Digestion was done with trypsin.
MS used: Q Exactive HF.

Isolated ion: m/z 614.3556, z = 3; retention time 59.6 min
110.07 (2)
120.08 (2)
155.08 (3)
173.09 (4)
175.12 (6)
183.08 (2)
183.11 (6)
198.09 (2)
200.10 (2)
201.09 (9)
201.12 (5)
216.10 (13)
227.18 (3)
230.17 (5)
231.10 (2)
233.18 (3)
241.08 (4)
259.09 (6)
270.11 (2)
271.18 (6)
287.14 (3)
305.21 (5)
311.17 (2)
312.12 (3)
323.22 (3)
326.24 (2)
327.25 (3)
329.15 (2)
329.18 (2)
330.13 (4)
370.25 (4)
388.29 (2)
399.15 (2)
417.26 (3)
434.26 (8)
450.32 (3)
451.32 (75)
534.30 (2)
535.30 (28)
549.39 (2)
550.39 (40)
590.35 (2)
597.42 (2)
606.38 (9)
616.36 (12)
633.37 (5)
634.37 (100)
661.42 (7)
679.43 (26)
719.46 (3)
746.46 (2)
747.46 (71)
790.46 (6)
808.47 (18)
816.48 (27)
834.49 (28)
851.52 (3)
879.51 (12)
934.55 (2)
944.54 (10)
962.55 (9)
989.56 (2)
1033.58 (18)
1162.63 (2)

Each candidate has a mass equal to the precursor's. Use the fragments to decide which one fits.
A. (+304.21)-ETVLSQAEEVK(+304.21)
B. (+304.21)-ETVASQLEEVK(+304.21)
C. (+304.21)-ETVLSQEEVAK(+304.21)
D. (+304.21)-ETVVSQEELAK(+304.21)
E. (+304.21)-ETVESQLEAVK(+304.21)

Answer: A ((+304.21)-ETVLSQAEEVK(+304.21)). A count of matched b and y ions gives 13 for A, 9 for B, 8 for C, 4 for D and 5 for E.

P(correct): 99%
Peak identities: 634.37 [b3]; 451.32 [y1]; 747.46 [b4]; 550.39 [y2]; 535.30 [b2]; 834.49 [b5]; 816.48 [b5-18]; 679.43 [y3]; 1033.58 [b7]; 808.47 [y4]; 216.10 [internal SQ]; 879.51 [y5]; 616.36 [b3-18]; 944.54 [b6-18]; 606.38 [a3]; 201.09 [internal AE]; 962.55 [b6]; 434.26 [b1]; 661.42 [y3-18]; 183.11 [internal TV-18]; 790.46 [y4-18]; 259.09 [internal EE]; 305.21 [whole tag]; 201.12 [internal TV]; 241.08 [internal EE-18]; 330.13 [internal AEE]; 173.09 [internal AE-28]; 287.14 [internal SQA]; 719.46 [a4]; 312.12 [internal AEE-18]; 198.09 [internal SQ-18]; 1162.63 [b8]; 329.15 [internal QAE]; 200.10 [internal QA]; 329.18 [internal LSQ]; 311.17 [internal LSQ-18]; 183.08 [internal AE-18]; 934.55 [a6]; 231.10 [internal EE-28]; 989.56 [y6-18]